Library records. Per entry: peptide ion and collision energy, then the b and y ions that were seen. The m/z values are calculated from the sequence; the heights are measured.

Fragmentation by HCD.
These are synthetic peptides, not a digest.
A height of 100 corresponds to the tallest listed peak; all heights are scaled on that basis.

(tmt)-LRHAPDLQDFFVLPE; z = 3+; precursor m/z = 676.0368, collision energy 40
    148.060 2 <y1>
    245.113 53 <y2>
    354.229 1 <b4^2>
    358.197 2 <y3>
    460.269 24 <b6^2>
    499.355 2 <b2>
    516.811 4 <b7^2>
    580.841 10 <b8^2>
    636.414 1 <b3>
    638.354 100 <b9^2>
    707.451 3 <b4>
    711.888 23 <b10^2>
    785.422 7 <b11^2>
    919.531 4 <b6>
    1032.615 1 <b7>
    1275.701 4 <b9>

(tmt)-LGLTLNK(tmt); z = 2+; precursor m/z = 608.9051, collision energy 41
    343.254 75 <b1>
    376.276 67 <y1>
    400.276 100 <b2>
    490.319 90 <y2>
    513.360 82 <b3>
    603.403 56 <y3>
    614.407 93 <b4>
    704.450 65 <y4>
    727.492 35 <b5>
    817.534 15 <y5>
    841.534 31 <b6>
    874.556 74 <y6>

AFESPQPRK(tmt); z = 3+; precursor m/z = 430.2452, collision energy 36
    219.113 11 <b2>
    315.218 9 <y3^2>
    376.276 24 <y1>
    379.248 2 <y4^2>
    427.774 36 <y5^2>
    471.290 78 <y6^2>
    535.811 100 <y7^2>
    609.346 15 <y8^2>

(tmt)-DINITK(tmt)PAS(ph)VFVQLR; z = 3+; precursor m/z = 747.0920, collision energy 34
    175.119 25 <y1>
    288.203 6 <y2>
    345.197 18 <b1>
    416.262 8 <y3>
    458.281 6 <b2>
    515.330 6 <y4>
    572.361 100 <b6^2>
    620.887 4 <b7^2>
    656.405 14 <b8^2>
    662.398 11 <y5>
    685.408 10 <b4>
    727.410 3 <y10^2>
    761.467 17 <y6>
    777.934 3 <y11^2>
    786.456 4 <b5>
    834.476 2 <y12^2>
    891.497 2 <y13^2>
    912.507 4 <b12^2>
    948.039 4 <y14^2>
    976.537 2 <b13^2>
    1033.079 4 <b14^2>
    1096.555 4 <y9>

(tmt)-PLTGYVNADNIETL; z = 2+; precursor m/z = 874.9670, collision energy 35
    132.102 15 <y1>
    233.150 16 <y2>
    440.307 16 <b2>
    541.355 21 <b3>
    598.376 36 <b4>
    761.440 100 <b5>
    860.508 71 <b6>
    974.551 39 <b7>
    1045.588 14 <b8>
    1160.615 26 <b9>
    1274.658 38 <b10>
    1387.742 5 <b11>